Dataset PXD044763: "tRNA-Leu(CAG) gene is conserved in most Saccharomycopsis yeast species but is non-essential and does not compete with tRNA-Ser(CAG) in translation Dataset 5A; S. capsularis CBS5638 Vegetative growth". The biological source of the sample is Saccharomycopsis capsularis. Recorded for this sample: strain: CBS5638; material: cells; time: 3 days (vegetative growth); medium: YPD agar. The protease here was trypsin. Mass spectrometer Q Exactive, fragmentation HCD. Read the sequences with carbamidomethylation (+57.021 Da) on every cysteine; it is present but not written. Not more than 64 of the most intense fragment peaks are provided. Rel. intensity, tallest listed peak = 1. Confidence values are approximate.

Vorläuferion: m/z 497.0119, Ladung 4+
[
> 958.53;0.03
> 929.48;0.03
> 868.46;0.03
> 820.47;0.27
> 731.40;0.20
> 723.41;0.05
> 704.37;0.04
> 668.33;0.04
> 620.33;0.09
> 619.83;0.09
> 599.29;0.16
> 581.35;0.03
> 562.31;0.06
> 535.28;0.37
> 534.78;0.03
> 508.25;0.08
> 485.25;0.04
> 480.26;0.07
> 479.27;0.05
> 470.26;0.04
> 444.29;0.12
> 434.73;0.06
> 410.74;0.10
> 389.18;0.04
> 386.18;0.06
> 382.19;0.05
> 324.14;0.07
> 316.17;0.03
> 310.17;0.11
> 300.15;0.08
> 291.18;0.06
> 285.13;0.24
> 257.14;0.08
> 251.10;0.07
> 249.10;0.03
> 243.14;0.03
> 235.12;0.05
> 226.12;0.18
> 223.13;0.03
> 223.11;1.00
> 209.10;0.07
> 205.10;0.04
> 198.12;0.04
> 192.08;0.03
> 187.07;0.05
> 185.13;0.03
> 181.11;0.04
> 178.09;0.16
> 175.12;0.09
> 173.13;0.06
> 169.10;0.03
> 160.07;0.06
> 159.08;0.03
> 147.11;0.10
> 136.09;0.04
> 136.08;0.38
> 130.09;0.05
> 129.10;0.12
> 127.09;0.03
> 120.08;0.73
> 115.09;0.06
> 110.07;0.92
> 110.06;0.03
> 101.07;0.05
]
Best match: HFTVNFGPQHPAAHGVLR
Match probability: 99%
Modifications: none; Molecular formula: C91H133N29O22; Theoretical neutral mass: 1984.0180 Da; Precursor error: +0.3 ppm; Order not fixed by the main ion series: H1-F2, G7-Q9, G15-L17
Fragment matches: y_1 175.12, y_4 444.29, y_5 581.35, y_5 2+ 291.18, y_7 723.41, y_8 820.47, y_8 2+ 410.74, y_9 2+ 479.27, y_12 2+ 620.33, b_2 285.13, b_3 386.18, b_4 485.25, b_5 599.29, b_5 2+ 300.15, y_10-NH3 2+ 534.78, a_2 257.14, internal PA 169.10, internal AH-CO 181.11, internal PQ-CO 198.12, internal FG 205.10, internal AH 209.10, internal PQ 226.12, internal HP 235.12, imm Q 101.07, imm H 110.07, imm F 120.08